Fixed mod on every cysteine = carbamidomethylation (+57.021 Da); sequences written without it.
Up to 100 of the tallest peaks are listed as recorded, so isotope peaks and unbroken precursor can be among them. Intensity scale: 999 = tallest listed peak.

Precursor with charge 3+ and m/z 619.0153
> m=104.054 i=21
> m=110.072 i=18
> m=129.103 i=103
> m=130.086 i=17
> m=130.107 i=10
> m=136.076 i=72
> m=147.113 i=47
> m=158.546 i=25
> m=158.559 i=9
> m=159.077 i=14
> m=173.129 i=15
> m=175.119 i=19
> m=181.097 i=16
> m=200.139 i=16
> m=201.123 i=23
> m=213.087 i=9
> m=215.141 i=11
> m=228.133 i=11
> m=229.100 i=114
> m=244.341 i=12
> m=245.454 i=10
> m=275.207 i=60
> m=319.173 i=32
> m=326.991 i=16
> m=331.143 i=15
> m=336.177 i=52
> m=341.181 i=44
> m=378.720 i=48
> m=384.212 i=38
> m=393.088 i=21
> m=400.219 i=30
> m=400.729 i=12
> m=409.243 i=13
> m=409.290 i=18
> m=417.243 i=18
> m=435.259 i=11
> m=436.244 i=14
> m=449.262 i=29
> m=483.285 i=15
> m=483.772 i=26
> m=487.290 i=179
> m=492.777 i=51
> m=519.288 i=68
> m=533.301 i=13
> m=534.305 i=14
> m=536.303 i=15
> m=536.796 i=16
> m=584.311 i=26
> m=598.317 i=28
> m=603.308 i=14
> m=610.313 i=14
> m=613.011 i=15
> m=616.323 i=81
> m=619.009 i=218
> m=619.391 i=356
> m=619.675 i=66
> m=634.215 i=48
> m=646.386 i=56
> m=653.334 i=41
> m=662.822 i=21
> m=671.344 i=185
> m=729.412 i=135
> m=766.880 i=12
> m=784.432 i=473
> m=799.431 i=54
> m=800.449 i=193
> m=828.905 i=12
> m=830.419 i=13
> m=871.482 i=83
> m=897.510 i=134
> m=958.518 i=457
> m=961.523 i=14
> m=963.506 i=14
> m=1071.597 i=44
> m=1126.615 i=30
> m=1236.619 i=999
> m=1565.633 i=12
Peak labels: 147.113 [y1 +K], 275.207 [y2 +K], 487.290 [y4 +PD], 616.323 [y5 +E], 729.412 [y6 +I], 800.449 [y7 +A], 400.729 [y7++], 871.482 [y8 +A], 436.244 [y8++], 958.518 [y9 +S], 1071.597 [y10 +I], 536.303 [y10++], 584.311 [b5], 671.344 [b6 +S], 336.177 [b6++], 784.432 [b7 +L], 897.510 [b8 +I], 449.262 [b8++], 492.777 [b9++ +S], 1126.615 [b11 +AA], 129.103 [y1-H2O], 130.086 [y1-NH3], 598.317 [y5-H2O], 653.334 [b6-H2O], 384.212 [b7-NH3++], 483.772 [b9-H2O++], 519.288 [b10-H2O++], 613.011 [precursor-H2O+++], 619.009 [precursor+++], 159.077 [internal SA], 173.129 [internal SL-CO], 201.123 [internal SL], 213.087 [internal PD], 341.181 [internal PDK], 400.219 [internal AQSL], 130.107 [y1-H2O isotope]
Suggested sequence: VREAQSLISAAIEPDKK (0.99)
Elemental formula: C80H139N23O27
Theoretical neutral mass: 1854.0211 Da
Error: +1.6 ppm
Bond coverage: 11 of 16
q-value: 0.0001
Measured neutral mass: 1854.024 Da

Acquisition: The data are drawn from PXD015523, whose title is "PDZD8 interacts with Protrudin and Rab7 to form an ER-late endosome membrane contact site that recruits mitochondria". Sample organism: Homo sapiens. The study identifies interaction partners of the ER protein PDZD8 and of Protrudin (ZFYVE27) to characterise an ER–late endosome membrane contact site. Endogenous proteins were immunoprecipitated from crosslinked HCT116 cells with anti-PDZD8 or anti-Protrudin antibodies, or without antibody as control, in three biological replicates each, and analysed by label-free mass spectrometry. The sample: strain: HCT116; material: cells; treatment: DSP crosslinking; extract: immunoprecipitation, on-bead tryptic digest. Proteins were digested with trypsin. Spectra from Q Exactive Plus. The software merged each recognised isotope cluster into one peak at charge 1.